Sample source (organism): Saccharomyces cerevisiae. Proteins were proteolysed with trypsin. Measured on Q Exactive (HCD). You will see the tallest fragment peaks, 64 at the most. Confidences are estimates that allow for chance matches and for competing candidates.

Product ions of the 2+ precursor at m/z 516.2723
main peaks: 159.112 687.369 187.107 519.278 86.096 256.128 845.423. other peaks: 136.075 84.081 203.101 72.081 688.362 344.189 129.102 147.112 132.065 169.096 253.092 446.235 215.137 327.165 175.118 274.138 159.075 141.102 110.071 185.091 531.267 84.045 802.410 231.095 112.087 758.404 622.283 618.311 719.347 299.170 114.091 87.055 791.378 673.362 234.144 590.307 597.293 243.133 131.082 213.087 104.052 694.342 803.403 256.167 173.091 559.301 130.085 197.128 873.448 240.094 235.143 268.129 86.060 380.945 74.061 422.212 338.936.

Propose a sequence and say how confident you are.
  SVSAPAPSTSK | 0.99

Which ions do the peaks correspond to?
imm V 72.08
imm T 74.06
imm K-NH3 84.08
y(1)-H2O 129.10
y(1)-NH3 130.09
internal SA-CO 131.08
y(1) 147.11
internal SA 159.08
a(2) 159.11
b(2)-H2O 169.10
internal PS 185.09
b(2) 187.11
y(2) 234.14
b(3)-H2O 256.13
b(3) 274.14
b(4)-H2O 327.17
y(7)++ 344.19
y(5) 519.28
y(6) 590.31
y(7) 687.37
y(8) 758.40
y(9) 845.42

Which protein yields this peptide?
Polyphosphatidylinositol phosphatase INP53 (INP53, Q12271), residues 973 to 983.

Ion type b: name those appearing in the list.
b2 and b3.

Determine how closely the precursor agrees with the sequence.
The theoretical value, m/z 516.2720, yields a relative error of +0.5 ppm.

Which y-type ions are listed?
y1, y2, y5, y6, y7, y8 and y9.